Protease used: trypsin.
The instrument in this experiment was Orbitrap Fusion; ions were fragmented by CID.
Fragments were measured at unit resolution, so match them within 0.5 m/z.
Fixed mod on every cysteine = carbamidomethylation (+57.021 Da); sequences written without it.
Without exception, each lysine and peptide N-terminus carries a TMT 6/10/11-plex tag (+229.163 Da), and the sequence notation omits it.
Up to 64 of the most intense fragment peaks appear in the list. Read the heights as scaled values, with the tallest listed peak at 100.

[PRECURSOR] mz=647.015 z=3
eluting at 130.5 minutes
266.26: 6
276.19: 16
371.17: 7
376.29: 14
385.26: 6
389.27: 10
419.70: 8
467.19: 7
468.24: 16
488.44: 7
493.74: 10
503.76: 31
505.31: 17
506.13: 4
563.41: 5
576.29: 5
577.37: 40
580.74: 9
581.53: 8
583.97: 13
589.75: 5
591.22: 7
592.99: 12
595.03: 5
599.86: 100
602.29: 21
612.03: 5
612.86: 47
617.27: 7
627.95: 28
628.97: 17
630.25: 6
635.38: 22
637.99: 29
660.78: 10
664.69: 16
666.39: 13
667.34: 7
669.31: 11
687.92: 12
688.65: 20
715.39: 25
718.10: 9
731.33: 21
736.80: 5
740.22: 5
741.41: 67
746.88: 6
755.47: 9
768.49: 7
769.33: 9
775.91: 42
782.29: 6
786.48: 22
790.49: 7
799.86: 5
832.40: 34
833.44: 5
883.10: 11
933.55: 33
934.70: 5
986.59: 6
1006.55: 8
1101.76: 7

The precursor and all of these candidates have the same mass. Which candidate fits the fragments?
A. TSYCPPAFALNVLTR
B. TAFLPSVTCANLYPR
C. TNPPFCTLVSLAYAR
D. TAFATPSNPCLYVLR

Select A (TSYCPPAFALNVLTR). Matches among the b and y ions: 13 for A, 2 for B, 3 for C and 2 for D.

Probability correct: 0.99
Annotated peaks:
276.19 → y2
389.27 → y3
467.19 → y8^2
468.24 → b6^2
488.44 → y4
493.74 → y9-H2O^2
503.76 → b7^2
577.37 → b8^2
599.86 → y11^2
602.29 → y5
612.86 → b9^2
669.31 → b10^2
715.39 → y6
741.41 → b4
768.49 → y7-H2O
775.91 → b12^2
786.48 → y7
832.40 → b13^2
883.10 → b14^2
933.55 → y8
934.70 → y8+i
986.59 → y9-H2O
1006.55 → b7
1101.76 → y10